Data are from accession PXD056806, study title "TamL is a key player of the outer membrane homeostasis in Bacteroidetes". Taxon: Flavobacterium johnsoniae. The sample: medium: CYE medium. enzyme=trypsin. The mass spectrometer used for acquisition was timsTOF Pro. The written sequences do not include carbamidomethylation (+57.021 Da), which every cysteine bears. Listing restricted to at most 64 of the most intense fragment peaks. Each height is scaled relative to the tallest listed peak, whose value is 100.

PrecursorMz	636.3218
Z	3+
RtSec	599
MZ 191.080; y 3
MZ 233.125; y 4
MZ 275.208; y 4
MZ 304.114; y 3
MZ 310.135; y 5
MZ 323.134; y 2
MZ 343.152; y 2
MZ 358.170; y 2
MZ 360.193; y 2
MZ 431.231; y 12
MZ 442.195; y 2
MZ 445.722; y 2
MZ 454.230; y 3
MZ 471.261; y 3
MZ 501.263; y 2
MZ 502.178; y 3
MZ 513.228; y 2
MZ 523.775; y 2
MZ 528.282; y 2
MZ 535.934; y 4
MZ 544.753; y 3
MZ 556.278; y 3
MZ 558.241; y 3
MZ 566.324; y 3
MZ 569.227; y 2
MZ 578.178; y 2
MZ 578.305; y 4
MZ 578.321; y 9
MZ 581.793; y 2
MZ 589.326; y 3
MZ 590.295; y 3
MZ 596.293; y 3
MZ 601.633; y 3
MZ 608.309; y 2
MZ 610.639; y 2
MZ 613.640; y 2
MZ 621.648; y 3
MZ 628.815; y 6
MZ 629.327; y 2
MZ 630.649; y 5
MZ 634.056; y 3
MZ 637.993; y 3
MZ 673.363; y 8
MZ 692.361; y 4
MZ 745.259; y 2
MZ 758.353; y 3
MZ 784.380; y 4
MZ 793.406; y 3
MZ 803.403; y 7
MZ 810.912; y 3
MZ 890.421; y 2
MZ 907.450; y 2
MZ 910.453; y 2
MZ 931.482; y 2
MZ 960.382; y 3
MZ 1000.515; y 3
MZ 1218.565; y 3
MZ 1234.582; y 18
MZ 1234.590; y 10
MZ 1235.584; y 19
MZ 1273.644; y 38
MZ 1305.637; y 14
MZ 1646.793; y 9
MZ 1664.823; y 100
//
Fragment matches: y2 at 275.21, int. STD at 304.11, int. PYV at 360.19, int. PYVA at 431.23, int. PTEN at 442.20, y8-NH3^2 at 445.72, y8^2 at 454.23, int. PYVAP at 528.28, y5 at 578.32, b11^2 at 608.31, p-NH3^3 at 630.65, b6 at 673.36, y6 at 692.36, y14^2 at 784.38, y7 at 793.41, y8-NH3 at 890.42, y8 at 907.45, b9 at 1000.52, y11 at 1234.59, y12 at 1305.64, y15-H2O at 1646.79, y15 at 1664.82
Suggested sequence: NKPYVAPTENTNSTDKK
Certainty: 99%
Molecular formula: C81H131N23O30
Theoretical neutral mass: 1905.9432 Da
Backbone bonds with an ion: 9 of 16
Protein's organism: Flavobacterium johnsoniae
Stretches of unproven order: N1-K2, Y4-V5, P7-E9, S13-D15